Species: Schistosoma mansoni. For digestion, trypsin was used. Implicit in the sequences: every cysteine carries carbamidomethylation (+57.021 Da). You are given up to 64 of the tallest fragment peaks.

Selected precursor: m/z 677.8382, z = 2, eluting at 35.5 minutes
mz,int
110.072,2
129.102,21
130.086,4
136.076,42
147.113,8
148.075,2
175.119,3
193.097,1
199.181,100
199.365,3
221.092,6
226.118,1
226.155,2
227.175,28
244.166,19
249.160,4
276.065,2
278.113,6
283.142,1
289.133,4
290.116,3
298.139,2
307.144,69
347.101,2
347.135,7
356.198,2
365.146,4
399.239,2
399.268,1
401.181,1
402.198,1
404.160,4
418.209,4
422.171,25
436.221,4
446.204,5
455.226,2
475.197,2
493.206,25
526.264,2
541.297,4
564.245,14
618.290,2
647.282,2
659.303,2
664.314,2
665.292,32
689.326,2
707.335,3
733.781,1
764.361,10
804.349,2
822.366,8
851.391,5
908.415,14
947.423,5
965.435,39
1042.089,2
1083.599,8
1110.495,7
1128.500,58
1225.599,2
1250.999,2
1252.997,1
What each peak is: y1 +K 147.11; y2 +C 307.14; y3 +N[Deamidated] 422.17; y4 +A 493.21; y5 +A 564.25; y6 +T 665.29; y7 +V 764.36; y8 +S 851.39; y9 +G 908.42; y10 +G 965.44; y11 +Y 1128.50; b2 +II 227.18; y1-H2O 129.10; y1-NH3 130.09; y2-H2O 289.13; y2-NH3 290.12; y3-H2O 404.16; y4-H2O 475.20; y6-H2O 647.28; y10-H2O 947.42; y11-H2O 1110.50; a2 199.18; internal-YG-CO 193.10; internal-YG 221.09; internal-N[Deamidated]C 276.07; internal-YGG 278.11; internal-AN[Deamidated]C 347.10; internal-YGGS 365.15; imm. Y 136.08
Putative IDs:
1. IIYGGSVTAAN[Deamidated]CK - 99%
Modifications: deamidation on N11 | Chemical formula: C58H95N15O20S | Error: +1.5 ppm | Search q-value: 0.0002 | Observed mass: 1353.662 Da | Residues the ladder does not order: none